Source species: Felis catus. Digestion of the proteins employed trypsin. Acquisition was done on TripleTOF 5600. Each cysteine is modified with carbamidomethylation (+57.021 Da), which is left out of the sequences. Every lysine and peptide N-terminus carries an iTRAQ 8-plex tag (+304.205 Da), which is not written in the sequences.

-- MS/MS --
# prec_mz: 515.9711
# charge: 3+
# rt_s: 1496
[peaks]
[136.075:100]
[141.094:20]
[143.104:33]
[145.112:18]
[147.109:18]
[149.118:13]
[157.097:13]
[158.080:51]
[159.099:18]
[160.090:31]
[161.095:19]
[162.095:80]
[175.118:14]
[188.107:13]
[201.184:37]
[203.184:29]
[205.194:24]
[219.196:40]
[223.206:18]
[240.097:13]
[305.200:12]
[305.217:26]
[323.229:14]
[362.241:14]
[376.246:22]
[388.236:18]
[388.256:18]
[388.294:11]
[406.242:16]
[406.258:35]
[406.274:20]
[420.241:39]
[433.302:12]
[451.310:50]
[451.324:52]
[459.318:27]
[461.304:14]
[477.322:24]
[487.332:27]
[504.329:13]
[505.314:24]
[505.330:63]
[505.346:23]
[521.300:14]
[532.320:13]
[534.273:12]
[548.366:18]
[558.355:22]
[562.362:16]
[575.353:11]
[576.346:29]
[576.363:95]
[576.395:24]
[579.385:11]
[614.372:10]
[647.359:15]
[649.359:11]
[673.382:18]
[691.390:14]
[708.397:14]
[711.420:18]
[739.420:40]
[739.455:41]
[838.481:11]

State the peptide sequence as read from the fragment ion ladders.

With a charge of 3+, the precursor at m/z 515.9711 amounts to 1544.891 Da as a neutral molecule.

We read the b series from the N-terminus, starting from a proton (1.007):
b1 406.258: +405.251 = T with the terminal +304.21
b2 505.330: +99.072 = V
b3 576.363: +71.033 = A
b4 739.420: +163.057 = Y
b5 838.481: +99.061 = V
The gap from the last b ion to the whole peptide (MH+, less water) is 689.41, which corresponds to a gap, not read here

Together the steps give TVAYV[gap 689.41], with each open stretch written as its mass.

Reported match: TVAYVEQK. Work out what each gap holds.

EQK(itraq8) weighs 689.401, for the gap of 689.41.
Calculated mass 1544.902 Da; observed 1544.891 Da.

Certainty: 0.99
Annotation: immonium Y (136.075), b3 (576.363), b2 (505.330), y1 (451.324), b4 (739.420), b1 (406.258), b3-H2O (558.355), a3 (548.366), y3-NH3 (691.390), y6++ (521.300), y2 (579.385), b5 (838.481)